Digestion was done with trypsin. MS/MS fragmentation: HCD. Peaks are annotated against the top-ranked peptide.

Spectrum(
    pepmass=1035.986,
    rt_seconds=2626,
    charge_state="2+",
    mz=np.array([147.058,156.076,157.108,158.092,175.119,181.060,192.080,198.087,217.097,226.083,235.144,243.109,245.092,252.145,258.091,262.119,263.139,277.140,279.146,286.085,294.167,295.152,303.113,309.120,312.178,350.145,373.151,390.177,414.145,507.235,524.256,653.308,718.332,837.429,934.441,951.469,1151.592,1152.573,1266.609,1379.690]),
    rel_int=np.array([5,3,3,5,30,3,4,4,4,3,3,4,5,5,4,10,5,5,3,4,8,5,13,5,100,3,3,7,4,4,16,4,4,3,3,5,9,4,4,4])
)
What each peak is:
175.12,y1 +R
312.18,y2 +H
524.26,y4 +PD
653.31,y5 +E
837.43,y7 +AL
951.47,y8 +N
262.12,b2 +FN
390.18,b3 +Q
157.11,y1-H2O
158.09,y1-NH3
294.17,y2-H2O
295.15,y2-NH3
507.24,y4-NH3
934.44,y8-NH3
245.09,b2-NH3
373.15,b3-NH3
243.11,int NQ
350.15,int PDH
Proposed peptide: FNQC(+57.02)QLDTINALEPDHR, probability 0.99
Modifications: carbamidomethylation on C4; Calculated mass: 2069.9589 Da; Explained intensity: 68%; Cleavages seen: 8 of 16; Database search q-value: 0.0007; Neutral mass: 2069.957 Da; Stretches of unproven order: F1-N2, C4-I9, A11-L12, P14-D15